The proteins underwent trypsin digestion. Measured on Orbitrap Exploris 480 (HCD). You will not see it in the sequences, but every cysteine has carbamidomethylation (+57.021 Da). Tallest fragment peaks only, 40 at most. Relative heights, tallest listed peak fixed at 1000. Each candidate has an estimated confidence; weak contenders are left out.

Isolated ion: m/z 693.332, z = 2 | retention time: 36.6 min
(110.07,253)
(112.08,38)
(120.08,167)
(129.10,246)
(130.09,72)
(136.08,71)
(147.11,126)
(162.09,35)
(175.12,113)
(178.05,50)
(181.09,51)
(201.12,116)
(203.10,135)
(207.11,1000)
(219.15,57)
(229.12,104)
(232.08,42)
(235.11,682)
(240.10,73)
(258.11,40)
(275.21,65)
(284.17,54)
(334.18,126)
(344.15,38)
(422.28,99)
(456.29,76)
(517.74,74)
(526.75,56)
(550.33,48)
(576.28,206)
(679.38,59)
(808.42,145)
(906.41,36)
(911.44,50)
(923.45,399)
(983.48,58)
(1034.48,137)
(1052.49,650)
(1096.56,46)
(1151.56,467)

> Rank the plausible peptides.
SFVEDEEQFKK
ID confidence: very high
Runners-up: nothing close

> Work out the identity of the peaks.
120.08 = Imm-F | 129.10 = y1-H2O | 130.09 = y1-NH3 | 147.11 = y1 | 201.12 = internal-VE-CO | 207.11 = a2 | 229.12 = internal-VE | 235.11 = b2 | 240.10 = internal-EQ-H2O | 258.11 = internal-EQ | 275.21 = y2 | 334.18 = b3 | 344.15 = internal-VED | 422.28 = y3 | 517.74 = y8-H2O²⁺ | 526.75 = y8²⁺ | 550.33 = y4 | 576.28 = y9²⁺ | 679.38 = y5 | 808.42 = y6 | 906.41 = y7-NH3 | 923.45 = y7 | 1034.48 = y8-H2O | 1052.49 = y8 | 1151.56 = y9